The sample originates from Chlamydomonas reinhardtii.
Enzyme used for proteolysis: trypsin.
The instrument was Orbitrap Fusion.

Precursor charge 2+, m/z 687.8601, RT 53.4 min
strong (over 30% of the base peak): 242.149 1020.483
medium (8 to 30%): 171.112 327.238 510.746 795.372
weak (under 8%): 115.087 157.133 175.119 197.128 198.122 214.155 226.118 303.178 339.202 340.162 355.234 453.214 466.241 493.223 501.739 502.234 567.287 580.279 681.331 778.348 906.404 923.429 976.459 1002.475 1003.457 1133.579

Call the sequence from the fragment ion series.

From precursor m/z 687.8601 and charge 2+, the neutral mass comes to 1373.706 Da.

From a start of water plus a proton (19.018), the y ions read from the C-terminal end:
y1 175.119: +156.101 = R
y2 303.178: +128.059 = Q
y3 466.241: +163.063 = Y
y4 580.279: +114.038 = N
y5 681.331: +101.052 = T
y6 795.372: +114.041 = N
y7 923.429: +128.057 = Q
y8 1020.483: +97.054 = P
From the last y ion to the whole peptide (MH+): 354.23 = residues left unassigned

b-ion series, N-terminus onward, starting at 1.007 (a proton):
b2 171.112: +170.105 = a gap that fits A + V, or G + L/I (order open)
b3 242.149: +71.037 = A
b4 355.234: +113.085 = L/I

Combined: [170.105 Da]ALPQNTNYQR. These steps give only the mass of each gap. I and L are not distinguished.

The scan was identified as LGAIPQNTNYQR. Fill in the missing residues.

LG weighs 170.106, for the gap of 170.105.
Whole peptide: calculated 1373.705 Da, measured 1373.706.

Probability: 99%
Annotated peaks:
171.112: b2
175.119: y1
198.122: int. PQ-CO
214.155: a3
226.118: int. PQ
242.149: b3
303.178: y2
327.238: a4
339.202: int. IPQ
340.162: int. PQN
355.234: b4
453.214: y7-H2O++
466.241: y3
501.739: y8-H2O++
502.234: y8-NH3++
510.746: y8++
567.287: y9++
580.279: y4
681.331: y5
778.348: y6-NH3
795.372: y6
906.404: y7-NH3
923.429: y7
1002.475: y8-H2O
1003.457: y8-NH3
1020.483: y8